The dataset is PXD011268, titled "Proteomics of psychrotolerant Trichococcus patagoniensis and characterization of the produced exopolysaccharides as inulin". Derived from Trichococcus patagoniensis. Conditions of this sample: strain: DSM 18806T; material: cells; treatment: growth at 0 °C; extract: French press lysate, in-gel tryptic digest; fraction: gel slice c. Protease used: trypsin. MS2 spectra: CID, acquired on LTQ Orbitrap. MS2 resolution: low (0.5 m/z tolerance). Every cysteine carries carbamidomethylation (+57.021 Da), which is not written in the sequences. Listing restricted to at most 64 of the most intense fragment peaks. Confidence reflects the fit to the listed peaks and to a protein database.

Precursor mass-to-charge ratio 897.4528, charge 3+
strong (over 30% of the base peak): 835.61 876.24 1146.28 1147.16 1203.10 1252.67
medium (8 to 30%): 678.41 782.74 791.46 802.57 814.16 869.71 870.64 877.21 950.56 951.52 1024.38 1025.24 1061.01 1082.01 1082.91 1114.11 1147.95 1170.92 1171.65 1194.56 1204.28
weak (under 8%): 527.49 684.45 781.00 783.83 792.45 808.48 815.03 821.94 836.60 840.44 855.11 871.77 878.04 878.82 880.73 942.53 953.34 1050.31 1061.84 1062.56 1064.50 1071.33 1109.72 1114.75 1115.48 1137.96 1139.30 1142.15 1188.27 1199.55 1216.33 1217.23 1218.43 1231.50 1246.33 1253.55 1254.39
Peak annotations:
ion	m/z
y11^2	678.41
y13^2 +PE	791.46
y14^2 +R	869.71
y16^2 +FY	1024.38
y17^2 +D	1082.01
y18^2 +E	1146.28
y19^2 +L	1203.10
y19^3	802.57
y20^2 +V	1252.67
y20^3	835.61
b8	953.34
b9 +R	1109.72
Sequences that fit: {"SVVLEDFYRPEFM(+15.99)PSNEKVLM(+15.99)K": "99%"}
Calculated mass: 2689.3132 Da
Error: +8.7 ppm
Share of listed intensity explained: 35%
Protein's organism: Trichococcus patagoniensis